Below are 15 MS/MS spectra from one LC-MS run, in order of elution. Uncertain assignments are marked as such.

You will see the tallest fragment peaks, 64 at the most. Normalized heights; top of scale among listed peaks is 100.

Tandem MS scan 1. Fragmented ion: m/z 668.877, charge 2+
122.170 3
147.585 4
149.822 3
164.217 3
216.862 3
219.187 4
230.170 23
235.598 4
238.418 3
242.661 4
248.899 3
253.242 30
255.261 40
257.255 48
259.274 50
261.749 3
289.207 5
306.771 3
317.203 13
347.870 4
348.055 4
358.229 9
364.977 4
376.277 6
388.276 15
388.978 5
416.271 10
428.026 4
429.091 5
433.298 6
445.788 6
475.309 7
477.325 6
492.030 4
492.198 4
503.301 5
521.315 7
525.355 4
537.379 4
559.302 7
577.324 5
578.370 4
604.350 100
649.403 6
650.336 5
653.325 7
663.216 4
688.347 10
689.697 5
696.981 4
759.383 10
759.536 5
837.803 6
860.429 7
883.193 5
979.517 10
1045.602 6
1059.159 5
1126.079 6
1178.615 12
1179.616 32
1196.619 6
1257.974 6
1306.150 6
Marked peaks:
- y1+, 376.277
- y2+, 477.325
- y3+, 578.370
- y4+, 649.403
- y7+, 979.517
- b1+, 358.229
- b3+, 559.302
- b4+, 688.347
- b5+, 759.383
- b6+, 860.429
- whole tag, 230.170
Candidates:
  [TMT6plex]-QSNEATTK[TMT6plex] (0.90)

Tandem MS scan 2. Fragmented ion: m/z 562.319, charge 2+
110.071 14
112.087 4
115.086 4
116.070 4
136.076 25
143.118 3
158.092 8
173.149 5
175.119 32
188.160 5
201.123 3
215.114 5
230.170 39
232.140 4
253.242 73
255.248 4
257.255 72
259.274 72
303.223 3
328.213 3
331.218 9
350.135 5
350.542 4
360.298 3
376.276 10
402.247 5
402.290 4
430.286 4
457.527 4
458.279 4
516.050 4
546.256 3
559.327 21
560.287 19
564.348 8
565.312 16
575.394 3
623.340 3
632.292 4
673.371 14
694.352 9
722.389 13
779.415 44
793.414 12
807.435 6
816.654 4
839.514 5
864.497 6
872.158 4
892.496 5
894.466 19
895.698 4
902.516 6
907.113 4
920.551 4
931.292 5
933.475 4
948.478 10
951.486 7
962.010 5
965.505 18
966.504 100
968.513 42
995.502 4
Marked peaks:
- y1+, 175.119
- y2+, 232.140
- y4+, 402.247
- y5+, 565.312
- y6+, 694.352
- y7+, 793.414
- b1+, 331.218
- b2+, 430.286
- b3+, 559.327
- b4+, 722.389
- b5+, 779.415
- b6+, 892.496
- y1-NH3+, 158.092
- y2-NH3+, 215.114
- a1+, 303.223
- a2+, 402.290
- a6+, 864.497
- internal-EYG, 350.135
- immonium R-NH3, 112.087
- immonium Y, 136.076
- whole tag, 230.170
Candidates:
  [TMT6plex]-TVEYGIGR (0.99)

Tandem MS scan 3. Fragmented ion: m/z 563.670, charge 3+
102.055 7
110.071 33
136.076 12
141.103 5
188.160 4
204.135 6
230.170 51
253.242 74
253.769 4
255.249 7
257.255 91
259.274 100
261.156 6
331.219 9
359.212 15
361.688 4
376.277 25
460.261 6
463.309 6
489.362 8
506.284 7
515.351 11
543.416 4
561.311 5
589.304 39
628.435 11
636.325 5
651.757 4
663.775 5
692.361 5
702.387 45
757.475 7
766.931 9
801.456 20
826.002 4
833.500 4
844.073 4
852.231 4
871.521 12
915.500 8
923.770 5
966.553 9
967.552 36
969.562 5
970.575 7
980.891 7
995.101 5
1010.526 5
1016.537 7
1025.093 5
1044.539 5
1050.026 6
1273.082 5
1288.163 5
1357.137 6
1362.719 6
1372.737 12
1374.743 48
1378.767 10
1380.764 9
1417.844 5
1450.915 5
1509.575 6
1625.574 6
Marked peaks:
- y1+, 376.277
- b1+, 359.212
- b2+, 460.261
- b3+, 589.304
- b4+, 702.387
- b5+, 801.456
- b6+, 915.500
- b7+, 1044.539
- y2-NH3+, 515.351
- y3-NH3+, 628.435
- y4-NH3+, 757.475
- y5-NH3+, 871.521
- a1+, 331.219
- a3+, 561.311
- immonium E, 102.055
- whole tag, 230.170
Candidates:
  [TMT6plex]-ETELVNELRK[TMT6plex] (0.99)

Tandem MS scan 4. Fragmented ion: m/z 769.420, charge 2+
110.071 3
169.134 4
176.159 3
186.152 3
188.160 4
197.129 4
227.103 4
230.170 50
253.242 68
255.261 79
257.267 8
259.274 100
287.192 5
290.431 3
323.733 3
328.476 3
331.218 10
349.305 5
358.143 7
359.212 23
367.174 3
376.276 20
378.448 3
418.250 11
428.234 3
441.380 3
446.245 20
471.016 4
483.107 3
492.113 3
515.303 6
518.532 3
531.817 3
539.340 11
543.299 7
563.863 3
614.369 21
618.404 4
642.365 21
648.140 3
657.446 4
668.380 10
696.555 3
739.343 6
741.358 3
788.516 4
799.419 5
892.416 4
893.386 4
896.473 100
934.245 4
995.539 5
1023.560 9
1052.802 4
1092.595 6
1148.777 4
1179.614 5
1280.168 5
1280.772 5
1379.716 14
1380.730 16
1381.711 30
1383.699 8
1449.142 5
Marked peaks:
- y1+, 376.276
- y2+, 539.340
- y3+, 668.380
- y4+, 799.419
- y5+, 896.473
- y6+, 995.539
- y7+, 1092.595
- y8+, 1179.614
- b1+, 359.212
- b2+, 446.245
- b3+, 543.299
- b4+, 642.365
- b2-H2O+, 428.234
- a1+, 331.218
- a2+, 418.250
- a3+, 515.303
- a4+, 614.369
- internal-PME, 358.143
- whole tag, 230.170
Candidates:
  [TMT6plex]-ESPVPMEYK[TMT6plex] (0.99)

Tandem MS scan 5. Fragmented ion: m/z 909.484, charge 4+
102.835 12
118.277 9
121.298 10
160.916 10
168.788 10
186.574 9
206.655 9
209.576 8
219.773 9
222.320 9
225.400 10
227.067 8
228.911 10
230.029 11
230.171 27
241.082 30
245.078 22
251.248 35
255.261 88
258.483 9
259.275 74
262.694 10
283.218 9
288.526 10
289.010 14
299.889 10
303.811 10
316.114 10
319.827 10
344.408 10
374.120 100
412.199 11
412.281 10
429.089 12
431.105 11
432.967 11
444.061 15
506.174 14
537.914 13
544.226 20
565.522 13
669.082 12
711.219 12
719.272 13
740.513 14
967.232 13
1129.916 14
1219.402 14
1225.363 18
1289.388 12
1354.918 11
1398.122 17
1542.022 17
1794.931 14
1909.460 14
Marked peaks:
- b3+, 374.120
- b5+, 544.226
- b2-H2O+, 241.082
- whole tag, 230.171
Candidates:
  [Acetyl]-SEDAVAETMVDEPK[TMT6plex]SDEDVK[TMT6plex]PEK[TMT6plex]K[TMT6plex] (0.60)
  another sequence or form (0.40)

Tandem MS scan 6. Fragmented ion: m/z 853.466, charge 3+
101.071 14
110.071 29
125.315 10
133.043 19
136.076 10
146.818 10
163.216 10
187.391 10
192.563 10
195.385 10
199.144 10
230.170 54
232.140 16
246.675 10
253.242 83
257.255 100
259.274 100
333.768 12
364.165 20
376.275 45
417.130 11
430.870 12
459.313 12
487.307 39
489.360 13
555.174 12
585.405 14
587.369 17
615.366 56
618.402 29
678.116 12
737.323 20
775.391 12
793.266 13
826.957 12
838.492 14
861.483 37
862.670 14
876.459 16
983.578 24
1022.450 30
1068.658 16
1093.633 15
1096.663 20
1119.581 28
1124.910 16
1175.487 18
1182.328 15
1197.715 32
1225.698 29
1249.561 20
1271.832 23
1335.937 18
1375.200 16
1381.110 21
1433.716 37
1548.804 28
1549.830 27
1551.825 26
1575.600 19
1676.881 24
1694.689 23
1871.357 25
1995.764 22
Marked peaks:
- y1+, 376.275
- y2+, 489.360
- y3+, 618.402
- y5+, 861.483
- b6+, 983.578
- b7+, 1096.663
- b8+, 1225.698
- b5-NH3+, 838.492
- b12-NH3+, 1551.825
- a3+, 585.405
- a8+, 1197.715
- immonium Q, 101.071
- whole tag, 230.170
Candidates:
  [TMT6plex]-RNLEIQLENTGAENEELK[TMT6plex] (0.90)

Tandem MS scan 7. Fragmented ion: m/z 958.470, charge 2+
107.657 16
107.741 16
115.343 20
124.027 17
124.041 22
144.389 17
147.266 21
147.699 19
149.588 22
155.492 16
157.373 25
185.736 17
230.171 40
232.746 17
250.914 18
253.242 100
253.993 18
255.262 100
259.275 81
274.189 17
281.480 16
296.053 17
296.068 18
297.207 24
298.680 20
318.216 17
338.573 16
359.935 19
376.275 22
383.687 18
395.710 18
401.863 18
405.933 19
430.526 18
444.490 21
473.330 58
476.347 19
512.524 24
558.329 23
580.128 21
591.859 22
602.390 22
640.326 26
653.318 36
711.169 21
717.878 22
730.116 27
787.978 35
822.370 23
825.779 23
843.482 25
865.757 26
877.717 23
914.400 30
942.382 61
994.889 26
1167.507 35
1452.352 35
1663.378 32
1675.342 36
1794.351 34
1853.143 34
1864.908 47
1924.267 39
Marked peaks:
- y1+, 376.275
- y2+, 473.330
- b3+, 653.318
- b5+, 942.382
- b7+, 1167.507
- y3-H2O+, 602.390
- a5+, 914.400
- whole tag, 230.171
Candidates:
  [TMT6plex]-YMEEC[Carbamidomethyl]PQEFPK[TMT6plex] (0.90)

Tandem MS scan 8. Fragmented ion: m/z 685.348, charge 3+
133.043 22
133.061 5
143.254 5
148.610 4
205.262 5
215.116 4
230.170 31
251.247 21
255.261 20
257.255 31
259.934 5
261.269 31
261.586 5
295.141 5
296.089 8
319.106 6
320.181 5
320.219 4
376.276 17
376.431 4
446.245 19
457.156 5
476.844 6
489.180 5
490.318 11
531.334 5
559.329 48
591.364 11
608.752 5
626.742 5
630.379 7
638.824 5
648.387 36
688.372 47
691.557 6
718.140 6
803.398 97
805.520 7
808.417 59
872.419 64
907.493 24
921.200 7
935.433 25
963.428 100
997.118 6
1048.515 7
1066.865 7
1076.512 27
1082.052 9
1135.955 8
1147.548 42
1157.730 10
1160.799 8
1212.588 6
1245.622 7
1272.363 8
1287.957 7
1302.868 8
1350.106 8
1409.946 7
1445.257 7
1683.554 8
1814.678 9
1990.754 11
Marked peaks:
- y1+, 376.276
- y2+, 490.318
- y3+, 591.364
- y4+, 648.387
- y5+, 808.417
- y6+, 907.493
- b2+, 446.245
- b3+, 559.329
- b4+, 688.372
- b5+, 803.398
- b6+, 963.428
- b7+, 1076.512
- b8+, 1147.548
- y4-H2O+, 630.379
- a3+, 531.334
- a6+, 935.433
- a7+, 1048.515
- internal-C[Carbamidomethyl]GT, 319.106
- immonium C(cam), 133.043
- whole tag, 230.170
Candidates:
  [TMT6plex]-DTIEDC[Carbamidomethyl]LAVC[Carbamidomethyl]GTNK[TMT6plex] (0.99)

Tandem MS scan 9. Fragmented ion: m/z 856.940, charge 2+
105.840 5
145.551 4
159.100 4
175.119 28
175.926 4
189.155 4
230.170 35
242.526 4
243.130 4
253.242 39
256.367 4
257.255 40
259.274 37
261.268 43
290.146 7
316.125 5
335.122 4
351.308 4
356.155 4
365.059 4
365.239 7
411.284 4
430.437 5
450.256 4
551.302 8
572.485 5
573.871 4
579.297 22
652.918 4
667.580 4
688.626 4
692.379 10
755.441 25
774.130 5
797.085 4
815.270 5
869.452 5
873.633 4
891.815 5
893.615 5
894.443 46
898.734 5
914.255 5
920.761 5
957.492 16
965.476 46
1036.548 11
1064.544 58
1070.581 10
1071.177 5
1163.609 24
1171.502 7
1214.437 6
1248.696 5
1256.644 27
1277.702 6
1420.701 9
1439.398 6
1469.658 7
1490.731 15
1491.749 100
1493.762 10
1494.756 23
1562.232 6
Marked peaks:
- y1+, 175.119
- y2+, 290.146
- b2+, 450.256
- b3+, 579.297
- b4+, 692.379
- b6+, 894.443
- b7+, 965.476
- b8+, 1064.544
- b9+, 1163.609
- y7-CH4SO+, 755.441
- y9-CH4SO+, 957.492
- y10-CH4SO+, 1070.581
- y12-CH4SO+, 1256.644
- a1+, 365.239
- a3+, 551.302
- a8+, 1036.548
- whole tag, 230.170
Candidates:
  [TMT6plex]-YGELSDAVVIM[Oxidation]DR (0.99)

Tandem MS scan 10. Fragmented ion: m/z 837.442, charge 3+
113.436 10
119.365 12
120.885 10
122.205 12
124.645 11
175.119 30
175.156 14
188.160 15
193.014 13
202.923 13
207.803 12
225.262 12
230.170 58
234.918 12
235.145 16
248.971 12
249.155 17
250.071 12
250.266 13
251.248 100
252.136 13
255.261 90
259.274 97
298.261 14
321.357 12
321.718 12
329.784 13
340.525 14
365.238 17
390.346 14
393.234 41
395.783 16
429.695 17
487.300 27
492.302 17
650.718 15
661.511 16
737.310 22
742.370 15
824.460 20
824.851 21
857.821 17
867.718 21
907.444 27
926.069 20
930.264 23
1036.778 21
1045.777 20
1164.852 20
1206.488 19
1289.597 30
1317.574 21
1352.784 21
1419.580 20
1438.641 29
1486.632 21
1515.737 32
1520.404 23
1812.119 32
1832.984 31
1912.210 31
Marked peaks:
- y1+, 175.119
- y4+, 487.300
- b1+, 393.234
- b2+, 492.302
- b6+, 907.444
- a1+, 365.238
- whole tag, 230.170
Candidates:
  [TMT6plex]-YVANDDTVSEDLK[TMT6plex]DQLAR (0.90)

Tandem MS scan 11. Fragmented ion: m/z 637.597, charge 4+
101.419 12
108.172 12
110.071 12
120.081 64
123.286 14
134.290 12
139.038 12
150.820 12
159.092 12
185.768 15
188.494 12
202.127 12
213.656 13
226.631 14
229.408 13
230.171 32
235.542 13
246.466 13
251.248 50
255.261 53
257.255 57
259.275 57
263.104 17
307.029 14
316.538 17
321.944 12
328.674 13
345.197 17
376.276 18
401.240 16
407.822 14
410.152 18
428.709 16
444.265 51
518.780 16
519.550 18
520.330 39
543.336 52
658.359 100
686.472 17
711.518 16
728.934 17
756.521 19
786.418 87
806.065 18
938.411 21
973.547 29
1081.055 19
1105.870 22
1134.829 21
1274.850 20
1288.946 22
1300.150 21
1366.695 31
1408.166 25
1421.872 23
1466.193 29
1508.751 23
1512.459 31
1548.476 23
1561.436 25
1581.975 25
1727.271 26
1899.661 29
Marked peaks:
- y1+, 376.276
- y3+, 520.330
- b1+, 345.197
- b2+, 444.265
- b3+, 543.336
- b4+, 658.359
- b5+, 786.418
- immonium H, 110.071
- immonium F, 120.081
- whole tag, 230.171
Candidates:
  [TMT6plex]-DVVDQAFDALDK[TMT6plex]DHSGK[TMT6plex] (0.90)

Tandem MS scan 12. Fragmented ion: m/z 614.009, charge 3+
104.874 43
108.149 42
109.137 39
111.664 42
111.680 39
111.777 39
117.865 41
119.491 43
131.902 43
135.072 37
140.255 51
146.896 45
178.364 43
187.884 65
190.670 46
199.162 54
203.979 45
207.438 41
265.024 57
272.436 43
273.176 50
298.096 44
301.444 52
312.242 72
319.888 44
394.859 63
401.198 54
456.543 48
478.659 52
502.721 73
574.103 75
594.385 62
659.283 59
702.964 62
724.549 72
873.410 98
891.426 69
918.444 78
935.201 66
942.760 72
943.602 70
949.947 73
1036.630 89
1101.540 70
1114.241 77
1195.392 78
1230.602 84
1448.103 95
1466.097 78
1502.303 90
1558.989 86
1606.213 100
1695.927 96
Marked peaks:
- y3+, 594.385
- y7+, 1036.630
- b7+, 891.426
- b7-H2O+, 873.410
Candidates:
  [TMT6plex]-EGSEATSIIEFAK[TMT6plex] (0.90)

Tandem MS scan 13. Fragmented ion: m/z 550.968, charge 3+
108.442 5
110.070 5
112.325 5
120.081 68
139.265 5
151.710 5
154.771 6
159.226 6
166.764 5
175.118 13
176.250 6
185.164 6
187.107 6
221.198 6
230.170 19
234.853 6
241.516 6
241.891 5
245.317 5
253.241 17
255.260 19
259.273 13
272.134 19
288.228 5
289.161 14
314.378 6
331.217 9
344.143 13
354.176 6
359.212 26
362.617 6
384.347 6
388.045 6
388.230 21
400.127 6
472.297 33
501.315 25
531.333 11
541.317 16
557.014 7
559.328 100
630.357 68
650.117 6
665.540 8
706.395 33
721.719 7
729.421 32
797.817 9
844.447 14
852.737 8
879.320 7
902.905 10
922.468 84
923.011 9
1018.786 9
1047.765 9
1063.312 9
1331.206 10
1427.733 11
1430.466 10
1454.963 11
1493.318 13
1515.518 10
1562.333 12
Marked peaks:
- y1+, 175.118
- y2+, 289.161
- y3+, 388.230
- y4+, 501.315
- y5+, 630.357
- y6+, 729.421
- y7+, 844.447
- b1+, 359.212
- b2+, 472.297
- b3+, 559.328
- b4+, 706.395
- b6+, 922.468
- y2-NH3+, 272.134
- b3-H2O+, 541.317
- a1+, 331.217
- a3+, 531.333
- internal-DVE, 344.143
- immonium F, 120.081
- whole tag, 230.170
Candidates:
  [TMT6plex]-ELSFTDVEIVNR (0.99)

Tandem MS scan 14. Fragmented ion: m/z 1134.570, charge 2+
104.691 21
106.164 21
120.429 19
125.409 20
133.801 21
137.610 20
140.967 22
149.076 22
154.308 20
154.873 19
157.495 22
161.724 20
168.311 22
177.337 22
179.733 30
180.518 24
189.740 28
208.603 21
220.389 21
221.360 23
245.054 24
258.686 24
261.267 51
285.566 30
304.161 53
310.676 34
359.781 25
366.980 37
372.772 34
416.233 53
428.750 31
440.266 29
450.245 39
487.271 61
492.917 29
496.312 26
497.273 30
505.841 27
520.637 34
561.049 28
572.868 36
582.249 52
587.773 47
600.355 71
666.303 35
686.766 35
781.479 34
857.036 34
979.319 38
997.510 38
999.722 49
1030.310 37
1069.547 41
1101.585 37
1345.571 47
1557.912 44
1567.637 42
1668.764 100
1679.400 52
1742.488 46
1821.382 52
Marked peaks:
- y2+, 304.161
- y4+, 582.249
- y14+, 1668.764
- b2+, 416.233
- b3+, 487.271
- b4+, 600.355
Candidates:
  [TMT6plex]-ADALPNIYTNVGLDYDER (0.90)

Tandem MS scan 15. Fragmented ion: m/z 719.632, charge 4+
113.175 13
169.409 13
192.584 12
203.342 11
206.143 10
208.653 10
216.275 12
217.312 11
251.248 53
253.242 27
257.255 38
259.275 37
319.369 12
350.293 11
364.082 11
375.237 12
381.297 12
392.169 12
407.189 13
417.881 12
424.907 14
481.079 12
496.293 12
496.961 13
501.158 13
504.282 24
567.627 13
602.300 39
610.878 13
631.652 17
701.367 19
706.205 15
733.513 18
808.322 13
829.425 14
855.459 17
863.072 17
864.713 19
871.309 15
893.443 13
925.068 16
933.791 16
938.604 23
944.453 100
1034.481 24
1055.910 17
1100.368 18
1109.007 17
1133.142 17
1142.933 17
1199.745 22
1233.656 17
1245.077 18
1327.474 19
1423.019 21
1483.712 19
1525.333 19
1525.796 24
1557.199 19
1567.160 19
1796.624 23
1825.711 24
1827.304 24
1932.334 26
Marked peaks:
- y3+, 375.237
- y4+, 504.282
- b3+, 602.300
- b4+, 701.367
- b5+, 829.425
- b6+, 944.453
Candidates:
  [TMT6plex]-ENEVQDLRDELLDTK[TMT6plex]DELSR (0.90)

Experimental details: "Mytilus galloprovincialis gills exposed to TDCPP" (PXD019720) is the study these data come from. Species sampled: Mytilus galloprovincialis. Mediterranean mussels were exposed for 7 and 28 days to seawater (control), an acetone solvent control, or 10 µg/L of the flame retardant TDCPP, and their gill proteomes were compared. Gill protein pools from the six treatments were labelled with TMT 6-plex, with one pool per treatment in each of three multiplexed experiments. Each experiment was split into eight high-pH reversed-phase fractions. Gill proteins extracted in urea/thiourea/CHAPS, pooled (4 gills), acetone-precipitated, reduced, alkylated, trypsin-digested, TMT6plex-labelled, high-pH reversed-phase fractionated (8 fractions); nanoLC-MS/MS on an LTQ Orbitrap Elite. The peptides result from digestion with trypsin. Recorded on LTQ Orbitrap Elite.